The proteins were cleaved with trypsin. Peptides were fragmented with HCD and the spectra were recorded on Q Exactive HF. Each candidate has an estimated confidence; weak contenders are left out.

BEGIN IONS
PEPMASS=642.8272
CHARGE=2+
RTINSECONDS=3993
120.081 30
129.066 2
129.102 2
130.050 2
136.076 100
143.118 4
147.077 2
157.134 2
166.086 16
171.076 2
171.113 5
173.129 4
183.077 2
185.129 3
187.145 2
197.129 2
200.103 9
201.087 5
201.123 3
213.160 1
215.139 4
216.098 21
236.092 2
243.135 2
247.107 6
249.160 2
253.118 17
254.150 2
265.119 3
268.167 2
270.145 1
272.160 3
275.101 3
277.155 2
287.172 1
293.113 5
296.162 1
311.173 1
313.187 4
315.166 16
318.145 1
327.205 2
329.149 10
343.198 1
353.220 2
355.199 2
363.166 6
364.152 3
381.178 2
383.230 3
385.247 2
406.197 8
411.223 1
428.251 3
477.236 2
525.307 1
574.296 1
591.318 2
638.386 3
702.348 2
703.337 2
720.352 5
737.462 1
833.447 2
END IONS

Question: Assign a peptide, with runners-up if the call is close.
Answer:
1) TNVLYELAQYA, 0.99

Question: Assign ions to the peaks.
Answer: imm Y = 136.076, b2 = 216.098, y2 = 253.118, b3 = 315.166, int(AQ) = 200.103, int(LYE) = 406.197, y3-H2O = 363.166, int(YE) = 293.113, b6 = 720.352, int(LAQ) = 313.187, int(EL-CO) = 215.139, b4 = 428.251, int(YE-H2O) = 275.101, int(YE-CO) = 265.119, y3-NH3 = 364.152, int(LA) = 185.129, b6-NH3 = 703.337, int(LA-CO) = 157.134, int(LY-CO) = 249.160, int(EL) = 243.135, int(LY) = 277.155, b7 = 833.447, int(NVL) = 327.205, b6-H2O = 702.348, y3 = 381.178, int(YELA) = 477.236, b5 = 591.318, b4-NH3 = 411.223, a3 = 287.172, int(VL) = 213.160